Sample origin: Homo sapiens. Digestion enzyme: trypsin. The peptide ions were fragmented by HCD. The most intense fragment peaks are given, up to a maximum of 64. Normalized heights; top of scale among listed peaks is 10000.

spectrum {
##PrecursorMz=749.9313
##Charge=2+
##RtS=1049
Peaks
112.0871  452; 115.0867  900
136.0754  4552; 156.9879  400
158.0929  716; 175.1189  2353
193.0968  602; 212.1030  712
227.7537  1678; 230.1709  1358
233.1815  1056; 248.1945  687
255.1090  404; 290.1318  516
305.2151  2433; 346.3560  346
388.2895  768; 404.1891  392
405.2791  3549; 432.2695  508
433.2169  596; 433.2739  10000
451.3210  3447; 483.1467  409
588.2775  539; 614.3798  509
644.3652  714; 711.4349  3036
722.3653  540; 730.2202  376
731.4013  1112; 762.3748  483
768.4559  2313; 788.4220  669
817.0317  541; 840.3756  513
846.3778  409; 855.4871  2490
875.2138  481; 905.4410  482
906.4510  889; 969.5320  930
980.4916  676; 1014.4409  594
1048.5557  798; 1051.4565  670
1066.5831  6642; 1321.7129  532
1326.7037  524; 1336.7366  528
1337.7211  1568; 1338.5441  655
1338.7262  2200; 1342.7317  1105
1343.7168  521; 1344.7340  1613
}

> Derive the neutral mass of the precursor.
With 1.00728 as the proton mass, (m/z − 1.00728) × 2 = 1497.848 Da.

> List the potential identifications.
[+304.2071]-QPNSGPYK[+304.2071]
Conf.: near certain, 99%
Also possible: -

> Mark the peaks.
136.0754 imm Y | 212.1030 int PN | 305.2151 intact tag | 405.2791 a1 | 433.2739 b1 | 451.3210 y1 | 614.3798 y2 | 644.3652 b3 | 711.4349 y3 | 731.4013 b4 | 768.4559 y4 | 788.4220 b5 | 855.4871 y5 | 969.5320 y6 | 1066.5831 y7